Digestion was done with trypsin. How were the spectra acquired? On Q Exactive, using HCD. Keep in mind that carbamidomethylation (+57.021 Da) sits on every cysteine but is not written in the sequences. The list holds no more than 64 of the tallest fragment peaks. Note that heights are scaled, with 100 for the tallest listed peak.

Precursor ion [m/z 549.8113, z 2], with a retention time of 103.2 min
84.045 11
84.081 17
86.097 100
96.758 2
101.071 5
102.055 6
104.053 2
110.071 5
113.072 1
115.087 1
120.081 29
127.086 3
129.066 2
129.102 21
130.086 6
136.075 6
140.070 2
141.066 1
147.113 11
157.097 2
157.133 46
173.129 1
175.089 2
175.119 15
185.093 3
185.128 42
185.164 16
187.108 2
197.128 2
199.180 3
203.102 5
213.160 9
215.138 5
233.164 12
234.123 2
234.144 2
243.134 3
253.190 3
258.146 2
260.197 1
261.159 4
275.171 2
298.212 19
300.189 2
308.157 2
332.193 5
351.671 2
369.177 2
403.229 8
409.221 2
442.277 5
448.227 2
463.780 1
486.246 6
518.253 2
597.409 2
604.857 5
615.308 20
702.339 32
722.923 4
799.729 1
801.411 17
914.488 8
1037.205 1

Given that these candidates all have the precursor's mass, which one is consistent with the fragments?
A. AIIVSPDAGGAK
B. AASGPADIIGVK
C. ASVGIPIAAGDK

Answer: A
How many b and y ions match? 13 for A, 1 for B and 2 for C.

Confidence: confident, 99%
Fragment matches:
84.08	imm. K-NH3
86.10	imm. L/I
101.07	int. AG-CO
129.07	int. AG
129.10	y1-H2O
130.09	y1-NH3
147.11	y1
157.10	int. SP-CO
157.13	a2
185.09	int. SP
185.13	b2
185.16	int. IV-CO
187.11	int. VS
213.16	int. IV
258.15	y3-NH3
275.17	y3
298.21	b3
300.19	int. IVS
308.16	y7^2
332.19	y4
351.67	y8^2
403.23	y5
518.25	y6
615.31	y7
702.34	y8
801.41	y9
914.49	y10